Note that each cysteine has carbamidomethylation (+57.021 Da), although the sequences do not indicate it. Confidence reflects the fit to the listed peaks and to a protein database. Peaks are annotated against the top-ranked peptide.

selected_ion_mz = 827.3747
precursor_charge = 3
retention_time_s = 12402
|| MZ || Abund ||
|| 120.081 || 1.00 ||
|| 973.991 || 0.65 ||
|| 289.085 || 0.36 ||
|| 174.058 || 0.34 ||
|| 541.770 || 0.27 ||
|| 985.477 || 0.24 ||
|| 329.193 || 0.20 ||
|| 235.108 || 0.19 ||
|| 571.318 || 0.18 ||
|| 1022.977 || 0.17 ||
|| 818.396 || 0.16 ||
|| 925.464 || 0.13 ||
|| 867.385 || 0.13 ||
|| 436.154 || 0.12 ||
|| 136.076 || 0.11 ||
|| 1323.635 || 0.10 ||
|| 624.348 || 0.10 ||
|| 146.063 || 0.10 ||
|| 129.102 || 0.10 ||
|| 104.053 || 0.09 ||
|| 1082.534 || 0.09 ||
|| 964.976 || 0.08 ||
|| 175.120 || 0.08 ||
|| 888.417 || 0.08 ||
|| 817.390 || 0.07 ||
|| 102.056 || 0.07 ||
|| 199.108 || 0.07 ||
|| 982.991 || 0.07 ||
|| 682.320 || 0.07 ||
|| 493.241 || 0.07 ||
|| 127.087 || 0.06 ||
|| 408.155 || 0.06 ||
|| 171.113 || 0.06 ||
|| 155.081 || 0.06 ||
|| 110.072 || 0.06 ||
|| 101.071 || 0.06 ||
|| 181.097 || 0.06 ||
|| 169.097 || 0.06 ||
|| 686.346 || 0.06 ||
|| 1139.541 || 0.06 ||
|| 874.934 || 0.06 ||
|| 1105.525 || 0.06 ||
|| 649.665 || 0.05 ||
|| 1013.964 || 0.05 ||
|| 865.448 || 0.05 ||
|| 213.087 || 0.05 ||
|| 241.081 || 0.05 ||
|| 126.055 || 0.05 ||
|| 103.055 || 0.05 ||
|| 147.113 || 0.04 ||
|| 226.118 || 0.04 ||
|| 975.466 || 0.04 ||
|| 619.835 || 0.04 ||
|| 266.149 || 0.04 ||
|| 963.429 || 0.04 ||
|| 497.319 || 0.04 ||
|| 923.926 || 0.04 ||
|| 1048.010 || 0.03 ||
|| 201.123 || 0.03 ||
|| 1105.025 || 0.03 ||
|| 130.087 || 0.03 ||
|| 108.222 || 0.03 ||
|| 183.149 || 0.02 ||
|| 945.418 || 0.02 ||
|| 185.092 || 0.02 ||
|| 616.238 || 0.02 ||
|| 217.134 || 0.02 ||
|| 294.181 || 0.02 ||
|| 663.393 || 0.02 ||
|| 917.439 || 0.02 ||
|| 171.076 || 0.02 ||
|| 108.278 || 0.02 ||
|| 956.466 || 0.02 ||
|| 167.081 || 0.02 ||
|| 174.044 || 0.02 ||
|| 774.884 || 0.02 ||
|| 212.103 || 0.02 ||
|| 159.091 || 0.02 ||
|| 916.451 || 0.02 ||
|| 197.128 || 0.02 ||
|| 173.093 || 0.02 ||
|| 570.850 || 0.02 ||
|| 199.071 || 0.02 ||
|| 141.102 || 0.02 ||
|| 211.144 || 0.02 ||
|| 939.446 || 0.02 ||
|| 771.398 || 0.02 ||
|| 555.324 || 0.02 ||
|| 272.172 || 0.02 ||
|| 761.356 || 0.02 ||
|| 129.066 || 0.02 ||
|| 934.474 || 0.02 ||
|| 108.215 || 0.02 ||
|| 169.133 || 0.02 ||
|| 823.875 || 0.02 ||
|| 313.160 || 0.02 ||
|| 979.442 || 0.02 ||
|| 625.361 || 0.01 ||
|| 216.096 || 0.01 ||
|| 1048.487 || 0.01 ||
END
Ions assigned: 175.12 is y1, 272.17 is y2, 329.19 is y3, 571.32 is y5, 686.35 is y6, 817.39 is y7, 888.42 is y8, 985.48 is y9, 493.24 is y9^2, 1082.53 is y10, 541.77 is y10^2, 1139.54 is y11, 1323.64 is y13, 823.88 is y15^2, 867.39 is y16^2, 923.93 is y17^2, 1022.98 is y19^2, 682.32 is y19^3, 174.06 is b1, 289.09 is b2, 436.15 is b3, 774.88 is y15-H3PO4^2, 818.40 is y16-H3PO4^2, 874.93 is y17-H3PO4^2, 925.46 is y18-H3PO4^2, 973.99 is y19-H3PO4^2, 1013.96 is y19-H2O^2, 1105.03 is y21-H3PO4^2, 616.24 is b5-H2O, 146.06 is a1, 408.16 is a3, 127.09 is int(GP-CO), 141.10 is int(PA-CO), 155.08 is int(GP), 167.08 is int(PS-H2O), 169.10 is int(PA), 171.11 is int(PT-CO), 181.10 is int(PT-H2O), 185.09 is int(PS), 199.11 is int(PT), 201.12 is int(IS), 266.15 is int(PPA), 555.32 is int(PTISR), 102.06 is E immonium, 104.05 is M immonium, 120.08 is F immonium, 1105.53 is y21-H3PO4^2 iso1
Matches: {"(+42.01)-MDFPTISRS(+79.97)PSGPPAMDLEGPR": "95%"}
Modifications: acetylation on the N-terminus and phosphorylation on S9 | Molecular formula: C103H163N28O37PS2 | Mass error: +4.4 ppm | Intensity explained: 75% | Cleavages seen: 17 of 21 | Measured neutral mass: 2479.102 Da | Residues whose order the peaks leave open: P4-T5, R8-S9, P10-S11, L18-E19

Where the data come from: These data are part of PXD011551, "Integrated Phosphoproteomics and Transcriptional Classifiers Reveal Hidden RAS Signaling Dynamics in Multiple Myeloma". The sample is from Homo sapiens. The sample: health: multiple myeloma; strain: MM.1S; extract: phosphopeptide enrichment (Fe3+-IMAC). Protein digestion was performed with trypsin. Peptides were fragmented with HCD and the spectra were recorded on Q Exactive Plus.